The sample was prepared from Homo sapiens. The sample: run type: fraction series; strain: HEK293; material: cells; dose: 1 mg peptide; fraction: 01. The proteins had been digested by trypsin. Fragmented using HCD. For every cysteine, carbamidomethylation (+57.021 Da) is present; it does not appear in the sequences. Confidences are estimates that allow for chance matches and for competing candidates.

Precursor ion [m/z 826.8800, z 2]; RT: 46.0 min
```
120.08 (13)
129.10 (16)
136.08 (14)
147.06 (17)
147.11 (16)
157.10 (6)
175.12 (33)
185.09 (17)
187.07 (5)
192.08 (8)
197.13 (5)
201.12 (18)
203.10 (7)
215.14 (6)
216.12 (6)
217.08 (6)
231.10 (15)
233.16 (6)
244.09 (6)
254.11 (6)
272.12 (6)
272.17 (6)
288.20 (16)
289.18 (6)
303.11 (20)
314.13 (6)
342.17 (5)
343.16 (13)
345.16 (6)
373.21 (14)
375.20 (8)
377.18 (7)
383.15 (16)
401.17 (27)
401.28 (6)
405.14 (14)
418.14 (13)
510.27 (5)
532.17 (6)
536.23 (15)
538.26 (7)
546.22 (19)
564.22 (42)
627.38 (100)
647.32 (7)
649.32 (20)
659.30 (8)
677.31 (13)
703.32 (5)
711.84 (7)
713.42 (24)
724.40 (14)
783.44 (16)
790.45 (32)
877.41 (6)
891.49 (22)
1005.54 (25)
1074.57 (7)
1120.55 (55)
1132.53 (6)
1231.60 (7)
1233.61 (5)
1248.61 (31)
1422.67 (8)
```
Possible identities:
1) (carb)-TEMQDNTYPEILR, probability 99%
PTMs: carbamylation on the N-terminus | Theoretical neutral mass: 1651.7512 Da | Mass error: -3.5 ppm | Explained intensity: 32% | Source protein: ATP-dependent RNA helicase DHX15 (DHX15, O43143) | Residues: 492-504 | Precursor neutral mass: 1651.745 Da
Peak labels: 627.38 (y5); 1120.55 (y9); 175.12 (y1); 1248.61 (y10); 891.49 (y7); 288.20 (y2); 136.08 (immonium Y); 405.14 (b3); 1231.60 (y10-NH3); 401.28 (y3)